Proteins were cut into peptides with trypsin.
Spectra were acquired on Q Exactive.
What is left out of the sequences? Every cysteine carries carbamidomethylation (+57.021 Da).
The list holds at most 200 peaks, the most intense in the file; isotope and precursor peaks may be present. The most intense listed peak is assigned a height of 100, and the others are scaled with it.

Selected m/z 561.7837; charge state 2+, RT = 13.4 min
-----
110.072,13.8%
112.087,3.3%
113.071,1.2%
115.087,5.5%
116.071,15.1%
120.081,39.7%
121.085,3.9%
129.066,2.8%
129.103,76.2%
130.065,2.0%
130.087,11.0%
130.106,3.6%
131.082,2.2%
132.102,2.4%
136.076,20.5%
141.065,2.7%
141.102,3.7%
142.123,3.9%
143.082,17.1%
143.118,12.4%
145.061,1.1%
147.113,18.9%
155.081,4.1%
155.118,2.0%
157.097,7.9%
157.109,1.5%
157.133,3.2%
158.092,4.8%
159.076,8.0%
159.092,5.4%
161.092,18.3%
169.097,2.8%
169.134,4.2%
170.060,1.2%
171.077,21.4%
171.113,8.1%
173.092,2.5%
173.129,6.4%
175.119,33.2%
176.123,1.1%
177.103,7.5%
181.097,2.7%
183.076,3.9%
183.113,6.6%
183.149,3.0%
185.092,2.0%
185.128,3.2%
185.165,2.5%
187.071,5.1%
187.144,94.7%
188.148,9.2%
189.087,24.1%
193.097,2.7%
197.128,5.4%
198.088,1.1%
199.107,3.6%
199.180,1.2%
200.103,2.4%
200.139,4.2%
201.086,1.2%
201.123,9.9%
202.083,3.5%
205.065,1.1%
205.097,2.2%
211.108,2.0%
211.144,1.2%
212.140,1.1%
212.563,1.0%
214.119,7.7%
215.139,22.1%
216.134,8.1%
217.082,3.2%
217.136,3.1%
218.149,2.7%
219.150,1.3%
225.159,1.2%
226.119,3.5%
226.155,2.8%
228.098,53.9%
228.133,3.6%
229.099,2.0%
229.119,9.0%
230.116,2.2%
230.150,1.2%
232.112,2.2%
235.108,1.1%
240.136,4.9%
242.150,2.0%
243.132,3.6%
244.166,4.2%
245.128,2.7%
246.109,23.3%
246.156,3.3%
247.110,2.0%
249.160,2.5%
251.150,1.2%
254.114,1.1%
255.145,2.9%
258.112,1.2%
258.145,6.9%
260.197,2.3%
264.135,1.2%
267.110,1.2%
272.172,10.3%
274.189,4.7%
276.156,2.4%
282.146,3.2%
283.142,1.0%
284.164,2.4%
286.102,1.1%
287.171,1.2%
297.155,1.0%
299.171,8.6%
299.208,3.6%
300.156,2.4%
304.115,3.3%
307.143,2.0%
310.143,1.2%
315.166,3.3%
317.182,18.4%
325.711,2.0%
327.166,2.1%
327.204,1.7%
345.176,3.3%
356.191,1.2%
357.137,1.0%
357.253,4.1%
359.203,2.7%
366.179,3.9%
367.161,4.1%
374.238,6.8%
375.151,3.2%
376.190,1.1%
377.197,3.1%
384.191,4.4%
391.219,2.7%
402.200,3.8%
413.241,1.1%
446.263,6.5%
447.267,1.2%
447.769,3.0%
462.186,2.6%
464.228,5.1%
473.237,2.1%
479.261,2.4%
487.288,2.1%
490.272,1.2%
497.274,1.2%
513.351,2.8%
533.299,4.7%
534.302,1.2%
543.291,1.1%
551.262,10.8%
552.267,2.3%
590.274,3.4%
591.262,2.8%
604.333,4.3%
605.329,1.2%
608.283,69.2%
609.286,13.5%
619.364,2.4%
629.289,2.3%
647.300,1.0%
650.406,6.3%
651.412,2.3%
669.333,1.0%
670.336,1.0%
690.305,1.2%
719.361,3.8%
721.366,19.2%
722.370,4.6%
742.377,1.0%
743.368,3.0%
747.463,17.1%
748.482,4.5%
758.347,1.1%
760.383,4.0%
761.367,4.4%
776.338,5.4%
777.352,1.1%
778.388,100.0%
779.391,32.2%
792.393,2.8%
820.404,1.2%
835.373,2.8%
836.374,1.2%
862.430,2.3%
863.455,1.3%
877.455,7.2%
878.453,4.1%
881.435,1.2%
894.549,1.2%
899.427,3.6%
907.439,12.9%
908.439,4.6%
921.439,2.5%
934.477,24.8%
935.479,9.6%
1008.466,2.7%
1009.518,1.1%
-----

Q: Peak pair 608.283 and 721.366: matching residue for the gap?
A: The spacing comes out at 113.083. That corresponds to leucine or isoleucine (L/I), residue mass 113.084.

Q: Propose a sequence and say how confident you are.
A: STGVGLGSSMAR - very strong, 99%

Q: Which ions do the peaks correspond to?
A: 112.087 -> imm R-17, 157.109 -> y1-18, 158.092 -> y1-17, 161.092 -> a2, 171.077 -> b2-18, 175.119 -> y1, 176.123 -> y1 13C, 189.087 -> b2, 214.119 -> internal GVG, 228.098 -> b3-18, 228.133 -> internal GLG, 229.099 -> b3-18 13C, 240.136 -> internal TGV-18, 246.109 -> b3, 246.156 -> y2, 247.110 -> b3 13C, 258.145 -> internal TGV, 315.166 -> internal TGVG, 317.182 -> a4, 327.166 -> b4-18, 327.204 -> internal GVGL, 345.176 -> b4, 377.197 -> y3, 384.191 -> b5-18, 402.200 -> b5, 464.228 -> y4, 497.274 -> b6-18, 551.262 -> y5, 552.267 -> y5 13C, 590.274 -> y6-18, 608.283 -> y6, 609.286 -> y6 13C, 721.366 -> y7, 722.370 -> y7 13C, 760.383 -> y8-18, 761.367 -> y8-17, 778.388 -> y8, 779.391 -> y8 13C, 877.455 -> y9, 878.453 -> y9 13C, 934.477 -> y10, 935.479 -> y10 13C

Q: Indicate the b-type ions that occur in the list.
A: b2, b3, b4 and b5.

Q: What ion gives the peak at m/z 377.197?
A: The peak at m/z 377.197 belongs to y3, i.e. the last 3 residues (MAR), charge 1+.